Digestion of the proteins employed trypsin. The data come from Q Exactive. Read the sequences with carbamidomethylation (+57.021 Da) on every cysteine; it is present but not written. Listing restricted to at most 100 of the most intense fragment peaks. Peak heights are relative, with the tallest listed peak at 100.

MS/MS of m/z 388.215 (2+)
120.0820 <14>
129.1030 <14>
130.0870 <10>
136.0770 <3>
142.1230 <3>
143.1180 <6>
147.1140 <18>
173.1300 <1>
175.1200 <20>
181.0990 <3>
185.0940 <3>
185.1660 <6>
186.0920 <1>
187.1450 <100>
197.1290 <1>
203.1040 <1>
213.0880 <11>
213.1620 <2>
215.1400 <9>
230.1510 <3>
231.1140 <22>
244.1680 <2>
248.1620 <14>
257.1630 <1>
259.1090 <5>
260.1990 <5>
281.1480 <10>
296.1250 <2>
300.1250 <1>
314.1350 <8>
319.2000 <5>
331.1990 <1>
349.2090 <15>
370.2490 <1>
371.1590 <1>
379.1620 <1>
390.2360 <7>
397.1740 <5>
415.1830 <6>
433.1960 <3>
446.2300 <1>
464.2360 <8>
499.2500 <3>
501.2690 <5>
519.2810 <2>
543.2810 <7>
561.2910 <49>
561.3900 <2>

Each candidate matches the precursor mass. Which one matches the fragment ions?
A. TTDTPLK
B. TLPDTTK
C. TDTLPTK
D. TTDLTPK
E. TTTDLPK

Candidate B. Matched b and y ions per candidate: 3 for A, 7 for B, 2 for C, 3 for D and 3 for E.

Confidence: very high
Peak assignments: 129.1030: y1-H2O; 130.0870: y1-NH3; 147.1140: y1; 185.0940: int(PD-CO); 187.1450: a2; 197.1290: b2-H2O; 203.1040: int(TT); 213.0880: int(PD); 215.1400: b2; 230.1510: y2-H2O; 248.1620: y2; 281.1480: y5^2+; 296.1250: int(PDT-H2O); 314.1350: int(PDT); 331.1990: y3-H2O; 349.2090: y3; 415.1830: int(PDTT); 446.2300: y4-H2O; 464.2360: y4; 543.2810: y5-H2O; 561.2910: y5